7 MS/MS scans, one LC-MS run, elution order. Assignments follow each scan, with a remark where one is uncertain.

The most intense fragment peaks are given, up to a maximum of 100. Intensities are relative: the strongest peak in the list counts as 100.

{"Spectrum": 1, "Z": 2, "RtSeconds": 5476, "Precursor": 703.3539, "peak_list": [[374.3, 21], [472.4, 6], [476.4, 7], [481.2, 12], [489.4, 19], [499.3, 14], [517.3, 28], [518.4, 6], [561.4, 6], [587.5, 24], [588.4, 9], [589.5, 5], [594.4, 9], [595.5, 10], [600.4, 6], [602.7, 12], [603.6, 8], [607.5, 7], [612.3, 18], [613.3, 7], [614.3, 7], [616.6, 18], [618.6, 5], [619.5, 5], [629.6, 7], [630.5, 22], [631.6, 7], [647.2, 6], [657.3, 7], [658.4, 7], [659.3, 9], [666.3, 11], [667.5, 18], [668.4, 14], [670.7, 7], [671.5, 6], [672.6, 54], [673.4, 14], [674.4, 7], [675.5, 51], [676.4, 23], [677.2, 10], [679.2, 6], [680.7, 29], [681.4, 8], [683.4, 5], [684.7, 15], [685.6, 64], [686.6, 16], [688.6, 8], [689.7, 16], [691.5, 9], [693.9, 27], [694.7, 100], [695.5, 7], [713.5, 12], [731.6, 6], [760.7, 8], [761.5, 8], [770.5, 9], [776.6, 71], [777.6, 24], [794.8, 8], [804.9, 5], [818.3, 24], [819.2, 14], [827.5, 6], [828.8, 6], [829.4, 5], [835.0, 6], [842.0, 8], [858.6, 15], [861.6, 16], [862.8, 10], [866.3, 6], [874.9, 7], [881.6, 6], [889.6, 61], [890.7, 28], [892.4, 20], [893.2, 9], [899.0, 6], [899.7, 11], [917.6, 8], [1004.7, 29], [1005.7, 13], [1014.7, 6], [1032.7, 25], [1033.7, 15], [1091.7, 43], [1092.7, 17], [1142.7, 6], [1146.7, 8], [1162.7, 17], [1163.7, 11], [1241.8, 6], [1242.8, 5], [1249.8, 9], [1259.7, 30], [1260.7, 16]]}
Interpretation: K(fo)SASDLTWDNLK (low); (fo)-KSASDLTWDNLK (very low); KS(fo)ASDLTWDNLK (very low)
The peaks do not settle the modification site.
Peak identities (top candidate):
374.3: y3
472.4: y4-NH3
489.4: y4 or a5
499.3: b5-H2O
517.3: b5
518.4: b5 isotope
630.5: b6
631.6: b6 isotope
675.5: y5
676.4: y5 isotope
694.7: precursor-H2O++
713.5: b7-H2O
731.6: b7
776.6: y6
777.6: y6 isotope
889.6: y7
890.7: y7 isotope
917.6: b8
1004.7: y8
1005.7: y8 isotope
1014.7: b9-H2O
1032.7: b9
1033.7: b9 isotope
1091.7: y9
1092.7: y9 isotope
1146.7: b10
1162.7: y10
1163.7: y10 isotope
1241.8: b11-H2O
1249.8: y11
1259.7: b11
1260.7: b11 isotope

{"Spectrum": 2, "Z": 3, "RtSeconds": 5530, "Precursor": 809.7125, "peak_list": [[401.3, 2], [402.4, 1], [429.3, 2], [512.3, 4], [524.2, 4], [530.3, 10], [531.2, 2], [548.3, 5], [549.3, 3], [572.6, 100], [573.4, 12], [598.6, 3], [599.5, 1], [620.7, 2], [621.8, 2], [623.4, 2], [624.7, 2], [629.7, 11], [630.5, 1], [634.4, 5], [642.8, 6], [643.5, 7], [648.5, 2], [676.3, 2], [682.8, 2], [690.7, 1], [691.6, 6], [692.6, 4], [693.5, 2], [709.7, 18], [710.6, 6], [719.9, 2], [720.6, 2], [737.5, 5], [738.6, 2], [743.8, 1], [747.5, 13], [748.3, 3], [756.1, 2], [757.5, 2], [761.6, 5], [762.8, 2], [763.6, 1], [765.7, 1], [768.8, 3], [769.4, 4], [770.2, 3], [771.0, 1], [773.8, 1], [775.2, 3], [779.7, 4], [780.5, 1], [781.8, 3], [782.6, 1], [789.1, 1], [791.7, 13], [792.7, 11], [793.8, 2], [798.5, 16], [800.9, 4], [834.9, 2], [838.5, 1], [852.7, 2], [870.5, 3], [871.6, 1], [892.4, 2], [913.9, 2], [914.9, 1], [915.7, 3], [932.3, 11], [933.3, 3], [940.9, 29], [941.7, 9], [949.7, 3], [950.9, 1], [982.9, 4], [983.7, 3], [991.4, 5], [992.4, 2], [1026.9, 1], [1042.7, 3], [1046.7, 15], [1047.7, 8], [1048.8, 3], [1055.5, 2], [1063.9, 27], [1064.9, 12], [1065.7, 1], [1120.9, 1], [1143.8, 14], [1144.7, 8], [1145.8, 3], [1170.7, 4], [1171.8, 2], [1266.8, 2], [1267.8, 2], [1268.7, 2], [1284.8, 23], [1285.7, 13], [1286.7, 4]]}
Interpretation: EPGYTPPGAGN(deam)QNPPGMYPVTGPK (moderate); EPGYTPPGAGNQN(deam)PPGMYPVTGPK (very low); EPGYTPPGAGNQ(deam)NPPGMYPVTGPK (very low)
The peaks do not settle the modification site.
Peak identities (top candidate):
429.3: b4-H2O
530.3: b5-H2O
531.2: b5-H2O isotope
548.3: b5
572.6: y11++
598.6: y6
599.5: y6 isotope
629.7: y12++
691.6: b14++
761.6: y7
762.8: y7 isotope
779.7: y15++
870.5: b9
871.6: b9 isotope
915.7: b18++
940.9: y19++
949.7: y9
1042.7: b11
1046.7: y10
1047.7: y10 isotope
1063.9: y21-H2O++ or b21++
1143.8: y11
1144.7: y11 isotope
1170.7: b12
1171.8: b12 isotope
1284.8: b13
1285.7: b13 isotope

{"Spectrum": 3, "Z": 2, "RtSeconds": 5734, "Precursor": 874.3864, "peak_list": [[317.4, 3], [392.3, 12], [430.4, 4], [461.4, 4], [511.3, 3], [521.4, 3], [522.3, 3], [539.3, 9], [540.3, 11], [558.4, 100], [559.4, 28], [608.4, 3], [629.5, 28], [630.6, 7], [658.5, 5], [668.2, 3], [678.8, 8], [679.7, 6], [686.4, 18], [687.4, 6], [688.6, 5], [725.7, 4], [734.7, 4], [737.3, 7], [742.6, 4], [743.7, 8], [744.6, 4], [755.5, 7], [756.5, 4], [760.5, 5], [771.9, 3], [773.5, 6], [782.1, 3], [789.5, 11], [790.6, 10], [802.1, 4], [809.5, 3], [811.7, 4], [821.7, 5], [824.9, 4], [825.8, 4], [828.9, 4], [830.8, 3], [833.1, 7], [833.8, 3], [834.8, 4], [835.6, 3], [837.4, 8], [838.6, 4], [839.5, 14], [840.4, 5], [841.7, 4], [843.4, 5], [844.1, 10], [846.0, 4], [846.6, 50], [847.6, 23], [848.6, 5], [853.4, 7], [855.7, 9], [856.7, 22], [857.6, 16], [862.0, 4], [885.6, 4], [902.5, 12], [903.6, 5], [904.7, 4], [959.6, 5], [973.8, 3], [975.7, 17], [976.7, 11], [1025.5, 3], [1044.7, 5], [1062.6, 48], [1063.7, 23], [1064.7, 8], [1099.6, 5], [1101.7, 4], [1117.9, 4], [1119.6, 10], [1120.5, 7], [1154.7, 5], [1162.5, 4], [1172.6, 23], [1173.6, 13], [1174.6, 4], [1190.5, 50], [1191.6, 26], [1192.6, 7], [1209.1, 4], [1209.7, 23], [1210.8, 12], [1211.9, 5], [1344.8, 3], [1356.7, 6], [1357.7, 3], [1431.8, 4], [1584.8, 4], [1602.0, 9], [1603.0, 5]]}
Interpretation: FDEFFSEGC(cam)APGSK(ac)K (high)
Intensity explained: 66%
Cleavages seen: 11 of 14
Peak identities:
317.4: y2
392.3: b3
461.4: y4
511.3: a4
521.4: b4-H2O
539.3: b4
558.4: y5
559.4: y5 isotope
629.5: y6
630.6: y6 isotope
658.5: a5
678.8: y12++
686.4: b5
687.4: b5 isotope
743.7: y13++
755.5: b6-H2O
756.5: b6-H2O isotope
773.5: b6
789.5: y7
846.6: y8
847.6: y8 isotope
902.5: b7
903.6: b7 isotope
959.6: b8
975.7: y9
976.7: y9 isotope
1062.6: y10
1063.7: y10 isotope
1119.6: b9
1120.5: b9 isotope
1172.6: b10-H2O
1173.6: b10-H2O isotope
1190.5: b10
1191.6: b10 isotope
1209.7: y11
1210.8: y11 isotope
1356.7: y12
1357.7: y12 isotope
1584.8: b14-NH3

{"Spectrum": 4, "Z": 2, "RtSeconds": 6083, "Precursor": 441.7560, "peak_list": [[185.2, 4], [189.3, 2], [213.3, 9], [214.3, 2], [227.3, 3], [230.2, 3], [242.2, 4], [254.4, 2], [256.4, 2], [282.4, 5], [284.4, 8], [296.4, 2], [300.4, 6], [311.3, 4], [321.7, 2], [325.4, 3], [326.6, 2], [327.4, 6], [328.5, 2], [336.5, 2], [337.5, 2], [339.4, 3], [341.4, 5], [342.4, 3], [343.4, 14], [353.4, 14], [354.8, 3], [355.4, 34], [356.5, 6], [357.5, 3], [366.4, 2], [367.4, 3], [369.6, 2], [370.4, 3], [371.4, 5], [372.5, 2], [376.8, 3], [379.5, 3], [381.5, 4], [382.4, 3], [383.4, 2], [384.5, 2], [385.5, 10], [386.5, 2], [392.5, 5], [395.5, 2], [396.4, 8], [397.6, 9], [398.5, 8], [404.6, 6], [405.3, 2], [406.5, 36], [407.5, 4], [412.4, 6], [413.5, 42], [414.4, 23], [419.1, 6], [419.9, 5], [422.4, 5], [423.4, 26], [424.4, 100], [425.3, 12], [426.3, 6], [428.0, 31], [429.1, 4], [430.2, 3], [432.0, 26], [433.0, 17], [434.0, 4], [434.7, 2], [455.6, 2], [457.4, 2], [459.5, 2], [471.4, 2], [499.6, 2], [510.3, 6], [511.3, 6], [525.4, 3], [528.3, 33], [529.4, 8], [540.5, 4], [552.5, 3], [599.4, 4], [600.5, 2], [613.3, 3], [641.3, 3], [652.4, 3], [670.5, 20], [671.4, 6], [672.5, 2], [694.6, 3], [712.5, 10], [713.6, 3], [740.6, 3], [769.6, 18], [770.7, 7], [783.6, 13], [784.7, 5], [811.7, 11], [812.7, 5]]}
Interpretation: LGLTE(me)AHK (high)
Intensity explained: 17%
Cleavages seen: 4 of 7
Peak identities:
256.4: a3
355.4: y3
356.5: y3 isotope
367.4: b4-H2O
385.5: b4
386.5: b4 isotope
528.3: b5
529.4: b5 isotope
694.6: y6-H2O
712.5: y6
713.6: y6 isotope
769.6: y7
770.7: y7 isotope

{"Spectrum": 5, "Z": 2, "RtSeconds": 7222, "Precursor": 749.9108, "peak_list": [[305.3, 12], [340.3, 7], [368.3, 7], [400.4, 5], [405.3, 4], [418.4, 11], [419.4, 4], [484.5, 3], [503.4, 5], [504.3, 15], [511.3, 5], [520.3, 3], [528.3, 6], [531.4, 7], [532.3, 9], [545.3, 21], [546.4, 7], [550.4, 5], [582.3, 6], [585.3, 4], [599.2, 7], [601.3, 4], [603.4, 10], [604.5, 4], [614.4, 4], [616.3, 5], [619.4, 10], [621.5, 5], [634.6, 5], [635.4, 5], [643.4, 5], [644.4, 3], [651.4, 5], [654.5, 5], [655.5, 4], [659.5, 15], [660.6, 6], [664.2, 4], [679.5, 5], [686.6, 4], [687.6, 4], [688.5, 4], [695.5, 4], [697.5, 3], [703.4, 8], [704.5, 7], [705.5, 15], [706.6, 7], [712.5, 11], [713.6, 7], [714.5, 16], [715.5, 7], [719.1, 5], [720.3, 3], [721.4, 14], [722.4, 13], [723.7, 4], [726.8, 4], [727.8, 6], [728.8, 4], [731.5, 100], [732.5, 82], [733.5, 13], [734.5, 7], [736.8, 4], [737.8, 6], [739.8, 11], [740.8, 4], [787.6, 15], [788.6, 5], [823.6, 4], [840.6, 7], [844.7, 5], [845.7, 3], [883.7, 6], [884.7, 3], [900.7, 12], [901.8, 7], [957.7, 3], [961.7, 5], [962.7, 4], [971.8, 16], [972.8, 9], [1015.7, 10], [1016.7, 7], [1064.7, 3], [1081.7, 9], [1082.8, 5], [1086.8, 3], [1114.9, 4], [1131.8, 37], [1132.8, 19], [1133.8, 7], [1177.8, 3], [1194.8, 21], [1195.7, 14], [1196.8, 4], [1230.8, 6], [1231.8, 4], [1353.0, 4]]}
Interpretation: GPNVC(cam)ALQQILGTK (very high)
Intensity explained: 37%
Cleavages seen: 11 of 13
Cleavage: one end was not made by the enzyme
Peak identities:
305.3: y3
340.3: a4
368.3: b4
400.4: y4-H2O
418.4: y4
419.4: y4 isotope
511.3: b5-NH3
528.3: b5
531.4: y5
582.3: b6-NH3
659.5: y6
660.6: y6 isotope
695.5: b7-NH3
712.5: b7
721.4: y13++
787.6: y7
788.6: y7 isotope
823.6: b8-NH3
840.6: b8
883.7: y8-NH3
884.7: y8-NH3 isotope
900.7: y8
901.8: y8 isotope
971.8: y9
972.8: y9 isotope
1064.7: b10-NH3
1081.7: b10
1082.8: b10 isotope
1131.8: y10
1132.8: y10 isotope
1177.8: b11-NH3
1194.8: b11
1195.7: b11 isotope
1230.8: y11
1231.8: y11 isotope
1353.0: b13

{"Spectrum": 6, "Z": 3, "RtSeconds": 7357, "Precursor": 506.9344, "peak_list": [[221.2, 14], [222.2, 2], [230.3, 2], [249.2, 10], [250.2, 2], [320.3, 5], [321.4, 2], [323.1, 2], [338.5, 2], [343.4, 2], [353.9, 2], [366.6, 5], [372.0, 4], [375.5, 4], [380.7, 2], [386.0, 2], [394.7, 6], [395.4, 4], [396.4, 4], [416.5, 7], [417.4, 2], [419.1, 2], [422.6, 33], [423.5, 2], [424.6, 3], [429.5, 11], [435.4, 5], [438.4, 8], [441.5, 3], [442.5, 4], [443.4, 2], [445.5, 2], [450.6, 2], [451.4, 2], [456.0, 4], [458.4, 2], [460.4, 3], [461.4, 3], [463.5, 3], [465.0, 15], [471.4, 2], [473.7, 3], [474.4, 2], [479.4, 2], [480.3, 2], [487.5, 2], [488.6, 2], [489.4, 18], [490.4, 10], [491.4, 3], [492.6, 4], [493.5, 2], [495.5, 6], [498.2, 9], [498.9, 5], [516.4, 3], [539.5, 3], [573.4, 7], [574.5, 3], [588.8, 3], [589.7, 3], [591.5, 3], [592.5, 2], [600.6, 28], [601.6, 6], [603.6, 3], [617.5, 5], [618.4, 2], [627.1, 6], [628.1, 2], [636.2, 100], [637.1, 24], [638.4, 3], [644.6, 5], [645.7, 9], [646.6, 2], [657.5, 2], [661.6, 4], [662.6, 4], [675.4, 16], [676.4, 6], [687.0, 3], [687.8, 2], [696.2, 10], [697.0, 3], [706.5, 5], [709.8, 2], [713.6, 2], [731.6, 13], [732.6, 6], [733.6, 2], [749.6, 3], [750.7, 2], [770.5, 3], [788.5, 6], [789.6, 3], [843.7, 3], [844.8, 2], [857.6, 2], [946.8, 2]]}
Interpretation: no peptide assigned

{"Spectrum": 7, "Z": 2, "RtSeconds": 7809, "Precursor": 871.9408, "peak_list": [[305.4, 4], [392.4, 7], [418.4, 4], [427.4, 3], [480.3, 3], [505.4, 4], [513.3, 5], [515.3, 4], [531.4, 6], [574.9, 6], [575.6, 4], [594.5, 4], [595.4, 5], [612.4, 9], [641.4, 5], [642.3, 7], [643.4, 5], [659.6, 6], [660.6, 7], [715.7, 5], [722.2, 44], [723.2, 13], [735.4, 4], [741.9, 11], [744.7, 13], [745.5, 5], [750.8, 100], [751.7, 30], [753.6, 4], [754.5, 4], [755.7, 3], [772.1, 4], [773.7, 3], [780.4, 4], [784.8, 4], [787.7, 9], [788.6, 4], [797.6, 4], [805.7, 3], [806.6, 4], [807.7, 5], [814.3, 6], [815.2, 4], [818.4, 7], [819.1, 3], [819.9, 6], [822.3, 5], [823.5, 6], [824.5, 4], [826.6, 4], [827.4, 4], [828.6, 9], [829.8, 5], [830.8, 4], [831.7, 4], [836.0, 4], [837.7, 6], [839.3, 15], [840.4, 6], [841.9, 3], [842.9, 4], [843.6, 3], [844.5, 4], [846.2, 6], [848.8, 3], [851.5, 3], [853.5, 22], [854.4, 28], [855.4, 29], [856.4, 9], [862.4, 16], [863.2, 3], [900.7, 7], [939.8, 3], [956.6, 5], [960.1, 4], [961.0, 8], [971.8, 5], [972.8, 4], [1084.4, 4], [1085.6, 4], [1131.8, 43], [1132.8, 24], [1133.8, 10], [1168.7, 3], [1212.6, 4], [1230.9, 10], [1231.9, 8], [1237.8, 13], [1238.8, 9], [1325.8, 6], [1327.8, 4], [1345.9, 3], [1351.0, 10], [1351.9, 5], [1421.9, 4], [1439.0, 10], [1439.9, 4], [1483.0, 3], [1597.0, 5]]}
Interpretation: DQGPN(deam)VC(cam)ALQQILGTK (very high)
Intensity explained: 40%
Cleavages seen: 12 of 15
Peak identities:
305.4: y3
418.4: y4
513.3: b5
531.4: y5
594.5: b6-H2O
595.4: b6-NH3
612.4: b6
659.6: y6
722.2: y13++
750.8: y14++
787.7: y7
788.6: y7 isotope
900.7: y8
956.6: b9
1131.8: y10
1132.8: y10 isotope
1212.6: b11
1230.9: y11
1231.9: y11 isotope
1325.8: b12
1327.8: y12-H2O
1345.9: y12
1439.0: b13
1439.9: b13 isotope
1597.0: b15

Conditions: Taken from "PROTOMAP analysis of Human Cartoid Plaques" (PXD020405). Derived from Homo sapiens. The sample: material: carotid atherosclerotic plaque tissue; clinical group: carotid atherosclerosis; method: SDS-PAGE in-gel tryptic digest, label-free LC-MS/MS; fraction: gel band 7. Digestion: trypsin. Fragmentation was done with CID. Fragment tolerance: 0.5 m/z.